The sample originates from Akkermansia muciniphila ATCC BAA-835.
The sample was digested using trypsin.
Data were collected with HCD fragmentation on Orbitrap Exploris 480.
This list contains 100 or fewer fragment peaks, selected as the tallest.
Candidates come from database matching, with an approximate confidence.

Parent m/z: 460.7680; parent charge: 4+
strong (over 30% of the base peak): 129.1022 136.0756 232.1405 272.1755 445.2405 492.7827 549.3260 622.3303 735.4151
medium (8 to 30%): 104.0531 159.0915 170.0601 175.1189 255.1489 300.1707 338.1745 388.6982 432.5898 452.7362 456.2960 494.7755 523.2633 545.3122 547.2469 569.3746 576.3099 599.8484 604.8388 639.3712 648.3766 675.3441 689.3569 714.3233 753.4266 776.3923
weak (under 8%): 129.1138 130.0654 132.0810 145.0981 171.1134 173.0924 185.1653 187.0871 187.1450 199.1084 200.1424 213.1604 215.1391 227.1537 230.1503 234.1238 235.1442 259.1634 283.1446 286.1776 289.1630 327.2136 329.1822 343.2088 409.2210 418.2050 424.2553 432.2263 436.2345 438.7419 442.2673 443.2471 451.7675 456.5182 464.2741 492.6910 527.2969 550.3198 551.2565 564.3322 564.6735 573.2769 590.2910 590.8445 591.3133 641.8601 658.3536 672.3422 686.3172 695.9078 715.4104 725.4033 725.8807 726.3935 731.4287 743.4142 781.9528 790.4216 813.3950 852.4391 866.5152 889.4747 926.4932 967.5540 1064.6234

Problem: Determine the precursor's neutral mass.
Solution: Neutral mass = 4 × (m/z − 1.00728) = 1839.043 Da.

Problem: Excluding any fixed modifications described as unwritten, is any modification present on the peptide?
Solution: No, none to report.

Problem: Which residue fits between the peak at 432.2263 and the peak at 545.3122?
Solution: For a gap of 113.0859, the match is leucine or isoleucine (L/I), with residue mass 113.0841.

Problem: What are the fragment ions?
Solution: 104.0531: Imm-M, 129.1138: Imm-R, 175.1189: y1, 232.1405: y2, 286.1776: int. TAL, 327.2136: int. GIR, 432.2263: b4, 432.5898: y12^3+, 464.2741: y8^2+, 492.7827: y9^2+, 527.2969: b5-18, 545.3122: b5, 549.3260: y10^2+, 590.8445: y11-18^2+, 599.8484: y11^2+, 639.3712: y12-18^2+, 648.3766: y12^2+, 658.3536: y6, 695.9078: y13-18^2+, 725.4033: b7-18, 726.3935: b7-17, 731.4287: y14-18^2+, 743.4142: b7, 781.9528: y15-18^2+

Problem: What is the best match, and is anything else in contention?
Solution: MKTALPTIGIRPTIDGR
Probability correct: 99%
Another precursor seems to contribute: NFKAEVYVLTKEEGGR (4+), giving 289.1630: y3, 418.2050: y4, 547.2469: y5, 590.2910: b5, 675.3441: y6, 776.3923: y7, 889.4747: y8